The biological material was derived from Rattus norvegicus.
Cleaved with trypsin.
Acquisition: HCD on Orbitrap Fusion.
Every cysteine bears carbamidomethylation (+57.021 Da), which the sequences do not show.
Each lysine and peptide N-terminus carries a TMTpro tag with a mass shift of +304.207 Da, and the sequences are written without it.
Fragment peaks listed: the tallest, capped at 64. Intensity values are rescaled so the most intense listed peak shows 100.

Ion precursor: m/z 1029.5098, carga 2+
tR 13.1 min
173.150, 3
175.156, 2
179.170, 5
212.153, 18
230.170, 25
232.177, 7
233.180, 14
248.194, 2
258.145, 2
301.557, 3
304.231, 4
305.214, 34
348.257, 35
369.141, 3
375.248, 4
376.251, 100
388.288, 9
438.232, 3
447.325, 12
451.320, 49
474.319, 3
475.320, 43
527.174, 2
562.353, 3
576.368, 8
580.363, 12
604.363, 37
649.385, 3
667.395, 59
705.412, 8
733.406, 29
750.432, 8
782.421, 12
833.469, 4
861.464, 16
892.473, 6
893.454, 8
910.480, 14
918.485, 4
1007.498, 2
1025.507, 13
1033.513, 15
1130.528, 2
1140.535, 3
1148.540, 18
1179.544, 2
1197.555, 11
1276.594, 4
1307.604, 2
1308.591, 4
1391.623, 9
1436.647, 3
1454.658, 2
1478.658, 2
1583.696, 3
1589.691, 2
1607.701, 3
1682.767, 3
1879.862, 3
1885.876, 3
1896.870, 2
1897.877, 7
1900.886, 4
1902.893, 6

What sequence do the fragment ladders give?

Converting the precursor at m/z 1029.5098 (2+) to neutral mass gives 2057.005 Da.

y ladder from the C-terminus, baseline water + proton = 19.018:
y1 451.320: +432.302 = K(+304.21)
y2 580.363: +129.043 = E
y3 667.395: +87.032 = S
y4 782.421: +115.026 = D
y5 910.480: +128.059 = Q
y6 1025.507: +115.027 = D
y7 1140.535: +115.028 = D
y8 1197.555: +57.020 = G
y10 1454.658: +257.103 = tentatively A + W, or C(+57.02) + P, or E + Q, order unknown
y11 1583.696: +129.038 = E
y12 1682.767: +99.071 = V
MH+ - last y ion: 375.25 = A with the terminal +304.21

The b ladder begins at 1.007 (a proton) and is read from the N-terminus:
b1 376.251: +375.244 = A with the terminal +304.21
b2 475.320: +99.069 = V
b3 604.363: +129.043 = E
b4 733.406: +129.043 = E
b5 861.464: +128.058 = Q
b6 918.485: +57.021 = G
b7 1033.513: +115.028 = D
b8 1148.540: +115.027 = D
b9 1276.594: +128.054 = Q
b10 1391.623: +115.029 = D
b11 1478.658: +87.035 = S
b12 1607.701: +129.043 = E
Gap from the last b ion to MH+ - H2O: 432.30 = K(+304.21)

The matched sequence, AVEEQGDDQDSEK, has a theoretical mass of 2057.005 Da.

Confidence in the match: very strong
What each peak is:
ion	m/z
cleaved tag	305.214
a1	348.257
b1	376.251
a2	447.325
y1	451.320
b2	475.320
y2-H2O	562.353
a3	576.368
y2	580.363
b3	604.363
y3-H2O	649.385
y3	667.395
a4	705.412
b4	733.406
y4	782.421
a5	833.469
b5	861.464
y5-H2O	892.473
y5-NH3	893.454
y5	910.480
b6	918.485
y6-H2O	1007.498
y6	1025.507
b7	1033.513
b8-H2O	1130.528
y7	1140.535
b8	1148.540
y8-H2O	1179.544
y8	1197.555
b9	1276.594
y9-H2O	1307.604
y9-NH3	1308.591
b10	1391.623
y10-H2O	1436.647
y10	1454.658
b11	1478.658
y11	1583.696
b12-H2O	1589.691
b12	1607.701
y12	1682.767